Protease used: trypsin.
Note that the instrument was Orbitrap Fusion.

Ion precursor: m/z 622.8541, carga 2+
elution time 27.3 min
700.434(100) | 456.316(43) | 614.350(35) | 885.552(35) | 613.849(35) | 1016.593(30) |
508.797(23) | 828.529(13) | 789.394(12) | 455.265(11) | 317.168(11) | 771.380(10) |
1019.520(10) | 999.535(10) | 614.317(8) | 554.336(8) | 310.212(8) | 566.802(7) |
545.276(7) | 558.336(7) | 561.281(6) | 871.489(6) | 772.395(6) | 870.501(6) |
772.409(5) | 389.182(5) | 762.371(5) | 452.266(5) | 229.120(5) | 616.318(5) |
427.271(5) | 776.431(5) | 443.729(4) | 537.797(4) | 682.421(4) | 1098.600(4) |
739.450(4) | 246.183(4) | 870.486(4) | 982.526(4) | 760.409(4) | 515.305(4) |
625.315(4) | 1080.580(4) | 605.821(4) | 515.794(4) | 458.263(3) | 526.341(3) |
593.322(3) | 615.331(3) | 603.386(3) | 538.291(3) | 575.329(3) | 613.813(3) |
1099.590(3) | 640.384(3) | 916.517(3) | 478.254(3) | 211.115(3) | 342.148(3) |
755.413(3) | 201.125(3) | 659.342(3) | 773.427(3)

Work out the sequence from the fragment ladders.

The uncharged mass of the precursor at m/z 622.8541 (2+) is 1243.694 Da.

The y ladder begins at 19.018 (water plus a proton) and is read from the C-terminus:
y2 246.183: +227.165 = a gap that fits K + V (order open)
y4 456.316: +210.133 = a gap that fits L/I + P (order open)
y5 603.386: +147.070 = F
y6 700.434: +97.048 = P
y7 828.529: +128.095 = K
y8 885.552: +57.023 = G
y9 1016.593: +131.041 = M
What remains between the final y ion and the whole peptide (MH+)? 228.11 = a gap that fits D + L/I, or E + V, or M + P (order open)

Reading the b ions from the N-terminus, with a proton (1.007) as the start:
b2 229.120: +228.113 = a gap that fits D + L/I, or E + V, or M + P (order open)
b ion 545.276: +316.156 = a gap of unknown composition
b ion 789.394: +244.118 = a gap that fits F + P, or L/I + M (order open)
b ion 999.535: +210.141 = a gap that fits L/I + P (order open)
b ion 1098.600: +99.065 = V
What is left from the last b ion to MH+ less water: 128.09 = K

Putting the steps together: [228.113]MGKPF[210.141]VK. This is not a full sequence.

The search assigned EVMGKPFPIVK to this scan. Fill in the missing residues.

228.113 = EV (calculated 228.111)
210.141 = PI (calculated 210.137)
Total: 1243.700 Da calculated, 1243.694 Da from the precursor.

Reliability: confident
Labelled peaks: y2 at 246.183, y4 at 456.316, y5 at 603.386, y6 at 700.434, y7 at 828.529, y8 at 885.552, y9 at 1016.593, y9²⁺ at 508.797, y10²⁺ at 558.336, b2 at 229.120, b5 at 545.276, b7 at 789.394, b8²⁺ at 443.729, b9 at 999.535, b10 at 1098.600, b3-H2O at 342.148, b7-H2O at 771.380, b9-NH3 at 982.526, b10-H2O at 1080.580, a2 at 201.125, p-H2O²⁺ at 613.849, p-NH3²⁺ at 614.350, internal PIV at 310.212, internal PFPI at 455.265, internal PFPIV at 554.336